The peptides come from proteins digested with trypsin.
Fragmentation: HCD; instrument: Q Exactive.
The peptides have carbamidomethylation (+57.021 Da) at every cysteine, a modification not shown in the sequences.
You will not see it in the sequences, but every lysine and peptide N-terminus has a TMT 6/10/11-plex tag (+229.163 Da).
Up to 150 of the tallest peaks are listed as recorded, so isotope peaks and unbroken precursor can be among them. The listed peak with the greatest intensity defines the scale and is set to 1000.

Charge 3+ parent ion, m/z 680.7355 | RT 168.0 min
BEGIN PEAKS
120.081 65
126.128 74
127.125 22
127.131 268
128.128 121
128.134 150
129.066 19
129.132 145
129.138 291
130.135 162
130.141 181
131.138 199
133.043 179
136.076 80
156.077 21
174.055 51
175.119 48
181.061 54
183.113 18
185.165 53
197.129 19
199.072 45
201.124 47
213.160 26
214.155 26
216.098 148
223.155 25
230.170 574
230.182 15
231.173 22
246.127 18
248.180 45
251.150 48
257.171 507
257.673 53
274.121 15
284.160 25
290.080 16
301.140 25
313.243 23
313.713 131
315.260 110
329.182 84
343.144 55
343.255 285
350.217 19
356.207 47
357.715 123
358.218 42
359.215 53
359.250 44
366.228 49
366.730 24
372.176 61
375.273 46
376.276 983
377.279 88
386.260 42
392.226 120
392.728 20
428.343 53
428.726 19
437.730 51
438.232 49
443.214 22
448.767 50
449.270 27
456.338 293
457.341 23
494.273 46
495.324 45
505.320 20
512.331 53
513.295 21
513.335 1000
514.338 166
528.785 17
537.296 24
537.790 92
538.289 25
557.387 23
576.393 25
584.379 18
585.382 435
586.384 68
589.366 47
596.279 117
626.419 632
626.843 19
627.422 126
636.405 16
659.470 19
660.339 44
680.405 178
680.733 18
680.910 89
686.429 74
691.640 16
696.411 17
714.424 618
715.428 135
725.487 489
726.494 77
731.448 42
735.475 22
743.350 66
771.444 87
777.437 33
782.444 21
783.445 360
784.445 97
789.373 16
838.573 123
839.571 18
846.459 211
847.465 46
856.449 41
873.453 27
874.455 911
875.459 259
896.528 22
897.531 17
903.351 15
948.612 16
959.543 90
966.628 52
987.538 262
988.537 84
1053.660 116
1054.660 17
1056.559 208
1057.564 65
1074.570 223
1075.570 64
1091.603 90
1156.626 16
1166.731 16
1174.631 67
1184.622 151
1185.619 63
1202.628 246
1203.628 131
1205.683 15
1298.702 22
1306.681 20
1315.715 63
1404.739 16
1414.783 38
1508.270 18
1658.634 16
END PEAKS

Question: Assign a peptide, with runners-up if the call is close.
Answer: LIEECISQIVLHK
Confidence: very high

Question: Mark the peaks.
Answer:
y1	376.276
y2	513.335
y2++	257.171
y3	626.419
y3++	313.713
y4	725.487
y5	838.573
y6	966.628
y7	1053.660
b1	343.255
b2	456.338
b3	585.382
b4	714.424
b5	874.455
b6	987.538
b7	1074.570
b8	1202.628
b9	1315.715
b10	1414.783
y1-NH3	359.250
y2-H2O	495.324
b4-H2O	696.411
b5-H2O	856.449
b7-H2O	1056.559
b8-H2O	1184.622
a1	315.260
a2	428.343
a3	557.387
a4	686.429
a5	846.459
a6	959.543
a8	1174.631
prec+++	680.733
int IS-H2O	183.113
int IV-CO	185.165
int IS	201.124
int IV	213.160
int SQ	216.098
int LH-CO	223.155
int CI-CO	246.127
int LH	251.150
int CI	274.121
int EC	290.080
int ISQ	329.182
int VLH	350.217
int IEE	372.176
imm. C(cam)	133.043
whole tag	230.170
reporter ion	126.128
reporter ion	127.125
reporter ion	127.131
reporter ion	128.128
reporter ion	128.134
reporter ion	129.132
reporter ion	129.138
reporter ion	130.135
reporter ion	130.141
reporter ion	131.138
whole tag isotope	231.173
y2++ isotope	257.673
y1 isotope	377.279
b2 isotope	457.341
y2 isotope	514.338
b3 isotope	586.384
y3 isotope	627.422
b4 isotope	715.428
y4 isotope	726.494
y5 isotope	839.571
a5 isotope	847.465
b5 isotope	875.459
b6 isotope	988.537
y7 isotope	1054.660
b7-H2O isotope	1057.564
b7 isotope	1075.570
b8-H2O isotope	1185.619
b8 isotope	1203.628

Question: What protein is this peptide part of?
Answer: Protein diaphanous homolog 1 (DIAPH1, O60610), residues 433 to 445.

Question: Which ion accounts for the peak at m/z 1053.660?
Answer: m/z 1053.660 represents y7, namely the last 7 residues (SQIVLHK), charge 1+.